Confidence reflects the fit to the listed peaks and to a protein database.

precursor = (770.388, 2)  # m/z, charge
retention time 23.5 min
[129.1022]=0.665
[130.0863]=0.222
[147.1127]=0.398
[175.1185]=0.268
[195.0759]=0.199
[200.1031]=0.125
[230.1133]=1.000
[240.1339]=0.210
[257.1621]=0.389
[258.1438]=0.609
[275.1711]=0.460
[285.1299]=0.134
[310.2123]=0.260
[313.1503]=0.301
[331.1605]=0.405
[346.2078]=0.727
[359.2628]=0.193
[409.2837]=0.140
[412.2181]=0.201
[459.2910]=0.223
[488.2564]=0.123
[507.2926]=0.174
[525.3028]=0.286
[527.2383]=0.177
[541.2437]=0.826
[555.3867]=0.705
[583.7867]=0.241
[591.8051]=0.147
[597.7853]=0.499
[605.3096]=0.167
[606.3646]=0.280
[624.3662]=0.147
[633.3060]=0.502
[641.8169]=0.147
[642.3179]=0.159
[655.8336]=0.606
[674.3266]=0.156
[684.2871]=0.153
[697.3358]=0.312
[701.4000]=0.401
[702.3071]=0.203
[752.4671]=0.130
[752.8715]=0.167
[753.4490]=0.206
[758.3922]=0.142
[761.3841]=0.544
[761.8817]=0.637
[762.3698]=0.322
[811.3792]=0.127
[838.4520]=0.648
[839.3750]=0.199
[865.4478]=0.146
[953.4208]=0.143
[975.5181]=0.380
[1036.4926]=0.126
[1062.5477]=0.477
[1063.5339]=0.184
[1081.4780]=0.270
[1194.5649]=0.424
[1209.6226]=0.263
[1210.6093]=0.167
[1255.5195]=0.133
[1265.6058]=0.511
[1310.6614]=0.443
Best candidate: TQTFSHHNQLAQK (confident)
Modifications: none | Elemental formula: C66H102N22O21 | Theoretical neutral mass: 1538.7590 Da | Bonds covered: 11 of 12 | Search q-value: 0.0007 | Neutral mass: 1538.761 Da | Specificity: one end was not made by the enzyme
Ions assigned: 230.1133 [b2+]; 541.2437 [b9++]; 346.2078 [y3+]; 129.1022 [y1-H2O+]; 838.4520 [y7+]; 761.8817 [parent-NH3++]; 258.1438 [y2-NH3+]; 655.8336 [y11++]; 761.3841 [parent-H2O++]; 1265.6058 [b11+]; 633.3060 [b11++]; 597.7853 [b10++]; 1062.5477 [y9+]; 275.1711 [y2+]; 1310.6614 [y11+]; 1194.5649 [b10+]; 331.1605 [b3+]; 701.4000 [y6+]; 147.1127 [y1+]; 257.1621 [y2-H2O+]; 975.5181 [y8+]; 697.3358 [b12++]; 313.1503 [b3-H2O+]; 1081.4780 [b9+]; 1209.6226 [y10+]; 459.2910 [y4+]; 130.0863 [y1-NH3+]; 839.3750 [b7+]; 605.3096 [y10++]; 953.4208 [b8+]; 811.3792 [a7+]; 200.1031 [AQ internal]; 488.2564 [y8++]

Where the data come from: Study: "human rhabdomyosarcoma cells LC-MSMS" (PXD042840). Species sampled: Homo sapiens. Conditions of this sample: strain: RD cell line; EV-A71 strain H; material: cells; medium: DMEM with 2% FBS; treatment: EV-A71 infection + vehicle (PBS); dose: MOI 0.01; time: 24 h. Protease used: trypsin. The spectra come from Q Exactive HF, and fragmentation was by HCD.